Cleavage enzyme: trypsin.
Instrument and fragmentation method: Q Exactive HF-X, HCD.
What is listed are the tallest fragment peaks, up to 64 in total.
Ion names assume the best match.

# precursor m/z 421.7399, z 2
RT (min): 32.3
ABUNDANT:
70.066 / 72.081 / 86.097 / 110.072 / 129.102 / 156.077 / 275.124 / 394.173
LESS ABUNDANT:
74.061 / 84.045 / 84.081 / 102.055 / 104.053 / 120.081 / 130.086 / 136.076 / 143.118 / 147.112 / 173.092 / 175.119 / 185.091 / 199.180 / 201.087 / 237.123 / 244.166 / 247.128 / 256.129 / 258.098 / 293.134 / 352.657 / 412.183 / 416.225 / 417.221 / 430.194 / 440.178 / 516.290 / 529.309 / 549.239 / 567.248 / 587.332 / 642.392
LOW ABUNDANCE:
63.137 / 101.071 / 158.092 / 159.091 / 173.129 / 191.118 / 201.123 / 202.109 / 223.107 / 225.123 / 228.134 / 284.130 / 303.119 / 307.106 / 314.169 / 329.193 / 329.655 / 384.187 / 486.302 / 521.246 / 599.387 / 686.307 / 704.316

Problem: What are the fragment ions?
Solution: 70.066 P immonium, 84.045 E-H2O immonium, 86.097 L/I immonium, 102.055 E immonium, 158.092 y1-NH3, 173.092 a2, 175.119 y1, 201.087 b2, 314.169 b3, 329.193 y3, 416.225 y4, 529.309 y5, 642.392 y6

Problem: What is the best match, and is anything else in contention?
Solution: AELISGPR
Confidence: 99%
Alternative assignments: none close

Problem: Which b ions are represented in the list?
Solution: b2 and b3.

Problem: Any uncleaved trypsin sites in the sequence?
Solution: Missed sites: 0.

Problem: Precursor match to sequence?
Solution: The calculated m/z is 421.7402, so the error is -0.6 ppm.